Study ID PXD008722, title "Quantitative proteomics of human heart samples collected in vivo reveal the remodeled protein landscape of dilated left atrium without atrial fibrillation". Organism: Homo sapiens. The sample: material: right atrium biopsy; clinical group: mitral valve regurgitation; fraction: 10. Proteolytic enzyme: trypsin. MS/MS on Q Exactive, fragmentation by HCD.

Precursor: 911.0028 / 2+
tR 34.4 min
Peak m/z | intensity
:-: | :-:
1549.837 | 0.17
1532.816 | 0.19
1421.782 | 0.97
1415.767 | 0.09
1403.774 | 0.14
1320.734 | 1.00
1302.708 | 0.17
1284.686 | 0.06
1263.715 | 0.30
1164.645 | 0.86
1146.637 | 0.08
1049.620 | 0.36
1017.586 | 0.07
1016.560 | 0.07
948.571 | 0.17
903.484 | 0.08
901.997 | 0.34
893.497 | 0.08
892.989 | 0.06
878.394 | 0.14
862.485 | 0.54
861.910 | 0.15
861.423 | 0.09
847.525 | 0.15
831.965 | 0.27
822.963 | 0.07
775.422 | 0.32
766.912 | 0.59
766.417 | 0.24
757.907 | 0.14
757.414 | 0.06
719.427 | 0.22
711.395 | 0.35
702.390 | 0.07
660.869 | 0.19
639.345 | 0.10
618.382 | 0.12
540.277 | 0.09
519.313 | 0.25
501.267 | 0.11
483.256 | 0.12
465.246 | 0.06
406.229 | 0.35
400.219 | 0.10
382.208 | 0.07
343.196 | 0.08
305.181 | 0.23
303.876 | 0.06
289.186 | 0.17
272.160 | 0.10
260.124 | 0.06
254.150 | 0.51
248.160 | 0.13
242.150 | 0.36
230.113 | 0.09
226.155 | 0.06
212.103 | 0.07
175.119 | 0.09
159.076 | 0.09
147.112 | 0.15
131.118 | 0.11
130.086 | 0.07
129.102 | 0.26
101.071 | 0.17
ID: GTIQTGVDTTKTVLTGTK
Probability correct: 0.99
Lower-ranked matches: nothing close
Formula: C77H137N21O29; Calculated mass: 1819.9891 Da; Precursor error: +1.1 ppm; Cleavages seen: 16 of 17; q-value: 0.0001; Protein: Perilipin-4 (PLIN4, Q96Q06); Location: 350-367; Species: Homo sapiens
Interpreted peaks: 1320.734 [y13] | 1421.782 [y14] | 1164.645 [y11] | 766.912 [y15-NH3(2+)] | 254.150 [b3-H2O] | 1049.620 [y10] | 242.150 [IQ internal] | 406.229 [y4] | 711.395 [y14(2+)] | 901.997 [prec-H2O(2+)] | 775.422 [y15(2+)] | 1263.715 [y12] | 831.965 [y16(2+)] | 129.102 [y1-H2O] | 519.313 [y5] | 766.417 [y15-H2O(2+)] | 305.181 [y3] | 719.427 [y7] | 1532.816 [y15-NH3] | 660.869 [y13(2+)] | 1549.837 [y15] | 948.571 [y9] | 101.071 [imm. Q] | 847.525 [y8] | 147.112 [y1] | 1403.774 [y14-H2O] | 248.160 [y2] | 483.256 [b5-H2O] | 618.382 [y6] | 501.267 [b5] | 639.345 [b7-H2O] | 272.160 [b3] | 400.219 [b4] | 1415.767 [b14] | 159.076 [b2] | 540.277 [b6-H2O] | 230.113 [QT internal] | 343.196 [TIQ internal] | 1146.637 [y11-H2O] | 130.086 [y1-NH3] | 822.963 [y16-H2O(2+)] | 212.103 [QT-H2O internal] | 382.208 [b4-H2O] | 1284.686 [b13-H2O] | 260.124 [TGT internal]